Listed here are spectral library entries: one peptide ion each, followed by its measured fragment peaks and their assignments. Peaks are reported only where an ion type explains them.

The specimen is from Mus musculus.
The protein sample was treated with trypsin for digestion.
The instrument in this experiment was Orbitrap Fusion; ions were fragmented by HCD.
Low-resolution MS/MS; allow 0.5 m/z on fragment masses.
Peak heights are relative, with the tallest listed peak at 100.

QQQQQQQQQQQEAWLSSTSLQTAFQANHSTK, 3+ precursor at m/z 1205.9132
129.06	27	y1-H2O or b2²⁺
159.00	27	imm(W)
240.14	62	b2-NH3
257.06	81	b2
335.21	23	y3
367.15	25	b3-H2O
385.20	76	b3
472.19	22	y4
495.26	36	b4-H2O
496.23	63	b4-NH3
513.23	58	b4
586.29	36	y5
624.28	75	b5-NH3
641.40	44	b5
657.38	40	y6
752.42	82	b6-NH3
785.53	45	y7
811.10	54	y15²⁺
854.69	82	y16²⁺
880.43	46	b7-NH3
898.43	33	b14²⁺
911.23	87	y17²⁺
932.48	69	y8
933.45	28	y8+i
946.23	23	b15-H2O²⁺
1003.65	70	y9
1025.58	39	b8
1039.66	41	y19²⁺
1104.62	100	y10
1105.59	56	y10+i
1232.68	86	y11
1233.64	43	y11+i
Confidence: 99%